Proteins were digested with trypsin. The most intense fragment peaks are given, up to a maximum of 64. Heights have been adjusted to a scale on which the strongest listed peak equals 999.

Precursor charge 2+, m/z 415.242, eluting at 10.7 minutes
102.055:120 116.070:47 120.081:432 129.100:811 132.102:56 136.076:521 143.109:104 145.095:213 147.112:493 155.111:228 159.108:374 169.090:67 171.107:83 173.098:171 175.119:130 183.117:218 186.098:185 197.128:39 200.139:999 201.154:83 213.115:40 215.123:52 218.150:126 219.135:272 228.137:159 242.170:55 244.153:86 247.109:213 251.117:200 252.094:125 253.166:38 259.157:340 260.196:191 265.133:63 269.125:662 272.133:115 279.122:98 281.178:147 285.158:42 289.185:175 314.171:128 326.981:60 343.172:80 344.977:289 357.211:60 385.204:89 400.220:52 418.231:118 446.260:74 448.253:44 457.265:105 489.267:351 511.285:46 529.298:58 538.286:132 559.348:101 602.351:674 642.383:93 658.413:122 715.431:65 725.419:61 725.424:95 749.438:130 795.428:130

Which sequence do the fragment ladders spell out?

The precursor ion at m/z 415.242 carries charge 2+, so its neutral mass is 828.469 Da.

y ions, from the C-terminus, starting at water plus a proton (19.018):
y1 147.112: +128.094 = K
y2 218.150: +71.038 = A
y3 289.185: +71.035 = A
y4 418.231: +129.046 = E
y5 489.267: +71.036 = A
y6 602.351: +113.084 = L/I
y7 715.431: +113.080 = L/I
What is left from the last y ion to MH+: 114.05 = N

The peptide NILAEAAK is the match, with a theoretical mass of 828.471 Da. The mass differences alone cannot distinguish L from I.

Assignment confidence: very strong, 99%
Peak identities: 102.055 (immonium E) | 147.112 (y1+) | 200.139 (a2+) | 218.150 (y2+) | 228.137 (b2+) | 289.185 (y3+) | 314.171 (internal LAE) | 400.220 (y4-H2O+) | 418.231 (y4+) | 489.267 (y5+) | 602.351 (y6+) | 715.431 (y7+)